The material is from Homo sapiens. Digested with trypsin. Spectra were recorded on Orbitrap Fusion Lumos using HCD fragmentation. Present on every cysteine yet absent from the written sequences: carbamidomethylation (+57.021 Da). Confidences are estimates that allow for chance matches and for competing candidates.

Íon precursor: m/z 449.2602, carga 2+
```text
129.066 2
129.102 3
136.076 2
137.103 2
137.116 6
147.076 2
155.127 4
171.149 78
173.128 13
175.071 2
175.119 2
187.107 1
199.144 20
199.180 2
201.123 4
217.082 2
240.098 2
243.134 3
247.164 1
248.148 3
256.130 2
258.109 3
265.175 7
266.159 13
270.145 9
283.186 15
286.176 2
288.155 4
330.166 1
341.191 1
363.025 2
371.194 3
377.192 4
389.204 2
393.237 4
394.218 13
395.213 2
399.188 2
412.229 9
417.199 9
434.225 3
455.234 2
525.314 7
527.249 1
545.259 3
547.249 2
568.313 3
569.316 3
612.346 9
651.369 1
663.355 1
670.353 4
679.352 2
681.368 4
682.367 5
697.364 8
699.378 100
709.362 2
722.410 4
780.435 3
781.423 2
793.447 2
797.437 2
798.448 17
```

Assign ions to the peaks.
699.378 [y6] | 171.149 [a2] | 199.144 [b2] | 798.448 [y7] | 283.186 [y2] | 394.218 [y3-H2O] | 266.159 [y2-NH3] | 173.128 [int. SI-CO] | 412.229 [y3] | 612.346 [y5] | 270.145 [int. SSI-H2O] | 417.199 [int. SSIE] | 265.175 [y2-H2O] | 525.314 [y4] | 137.116 [y1-H2O] | 681.368 [y6-H2O] | 155.127 [y1] | 288.155 [int. SSI] | 201.123 [int. SI] | 243.134 [int. IE] | 258.109 [int. EQ] | 780.435 [y7-H2O] | 371.194 [int. IEQ] | 240.098 [int. EQ-H2O] | 175.071 [int. SS] | 781.423 [y7-NH3] | 286.176 [b3] | 147.076 [int. SS-CO] | 187.107 [int. VS] | 341.191 [y6-H2O^2+] | 330.166 [int. SIE]

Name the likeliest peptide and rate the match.
VVSSIEQK[Label:13C(6)15N(2)]
Certainty: secure, 99%

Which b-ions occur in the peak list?
b2 and b3.